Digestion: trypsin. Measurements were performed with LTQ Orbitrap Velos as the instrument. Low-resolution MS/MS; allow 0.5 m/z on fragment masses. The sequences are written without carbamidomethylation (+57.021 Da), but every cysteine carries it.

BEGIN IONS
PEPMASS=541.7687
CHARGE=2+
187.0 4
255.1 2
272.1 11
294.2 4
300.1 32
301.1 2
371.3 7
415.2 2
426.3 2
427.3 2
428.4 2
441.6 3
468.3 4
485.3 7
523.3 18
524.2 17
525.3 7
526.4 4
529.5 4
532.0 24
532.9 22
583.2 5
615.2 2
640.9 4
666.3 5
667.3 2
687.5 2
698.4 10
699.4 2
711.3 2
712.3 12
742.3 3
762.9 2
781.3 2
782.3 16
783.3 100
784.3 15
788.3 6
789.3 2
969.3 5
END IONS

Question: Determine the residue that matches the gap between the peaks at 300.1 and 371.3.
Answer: The peaks are 71.2 apart, matching alanine (A) with residue mass 71.0.

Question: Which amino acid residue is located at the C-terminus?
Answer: Residue: lysine (K).

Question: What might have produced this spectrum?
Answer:
- LWAEDSTEK[Label:2H(4)] (firm, 99%)

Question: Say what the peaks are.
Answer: 468.3 y4, 583.2 y5, 712.3 y6, 783.3 y7, 969.3 y8, 485.3 y8++, 300.1 b2, 371.3 b3, 615.2 b5, 272.1 a2, 784.3 y7 13C

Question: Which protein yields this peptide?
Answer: Protein phosphatase 1 regulatory subunit 12A (PPP1R12A, O14974), residues 613 to 621.

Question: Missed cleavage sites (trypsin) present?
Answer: No missed sites.

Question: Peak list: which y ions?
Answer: y4, y5, y6, y7 and y8.

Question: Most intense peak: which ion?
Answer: That peak, m/z 783.3, is y7: the last 7 residues (AEDSTEK), charge 1+.